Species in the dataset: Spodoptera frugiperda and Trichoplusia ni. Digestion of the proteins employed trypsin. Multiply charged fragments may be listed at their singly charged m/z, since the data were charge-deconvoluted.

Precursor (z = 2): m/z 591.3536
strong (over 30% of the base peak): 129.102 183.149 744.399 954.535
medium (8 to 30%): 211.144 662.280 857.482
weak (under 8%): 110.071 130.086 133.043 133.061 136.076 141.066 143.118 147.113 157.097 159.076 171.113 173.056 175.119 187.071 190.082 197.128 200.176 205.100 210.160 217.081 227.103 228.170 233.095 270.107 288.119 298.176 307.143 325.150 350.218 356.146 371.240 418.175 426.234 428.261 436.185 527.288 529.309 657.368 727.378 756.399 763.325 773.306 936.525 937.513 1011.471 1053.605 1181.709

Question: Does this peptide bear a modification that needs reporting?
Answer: No, there is none to report.

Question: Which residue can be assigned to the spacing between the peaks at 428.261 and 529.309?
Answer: The residue mass of threonine (T) is 101.048, which matches the gap of 101.048.

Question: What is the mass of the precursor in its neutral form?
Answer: 1180.693 Da, which is the difference m/z − 1.00728 multiplied by 2.

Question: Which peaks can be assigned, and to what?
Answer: y1 +R = 175.119; y3 +PV = 371.240; y4 +G = 428.261; y5 +T = 529.309; y6 +Q = 657.368; y7 +S = 744.399; y8 +I = 857.482; y9 +P = 954.535; y10 +V = 1053.605; b2 +KV = 228.170; y7-17 = 727.378; y9-18 = 936.525; y9-17 = 937.513; b2-18 = 210.160; b2-17 = 211.144; a2 = 200.176; internal TG-18 = 141.066; internal TG = 159.076; internal VP = 197.128; internal PIS = 298.176; internal PISQ = 426.234

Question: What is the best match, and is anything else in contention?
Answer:
#1 KVPISQTGPVR (0.99)